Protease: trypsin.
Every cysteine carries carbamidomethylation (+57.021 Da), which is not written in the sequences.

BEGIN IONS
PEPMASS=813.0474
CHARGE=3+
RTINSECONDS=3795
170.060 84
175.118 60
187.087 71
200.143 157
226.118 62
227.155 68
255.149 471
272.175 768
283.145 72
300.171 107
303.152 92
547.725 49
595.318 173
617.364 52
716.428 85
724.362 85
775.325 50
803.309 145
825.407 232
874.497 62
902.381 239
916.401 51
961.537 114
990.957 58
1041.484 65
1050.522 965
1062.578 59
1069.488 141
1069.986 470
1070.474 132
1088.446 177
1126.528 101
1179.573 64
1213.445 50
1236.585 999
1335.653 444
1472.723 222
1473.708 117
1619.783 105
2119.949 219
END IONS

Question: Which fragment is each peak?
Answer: 175.118 y(1), 226.118 internal PQ, 272.175 a(2), 300.171 b(2), 595.318 y(5), 724.362 y(6), 825.407 y(7), 1041.484 b(19)-H2O 2+, 1050.522 y(9), 1069.488 y(19) 2+, 1179.573 y(10), 1236.585 y(11), 1335.653 y(12), 1472.723 y(13), 1619.783 y(14), 2119.949 y(19)-H2O

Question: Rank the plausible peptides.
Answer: WLGTMNDFHVGEPQTEGSLYR, 0.99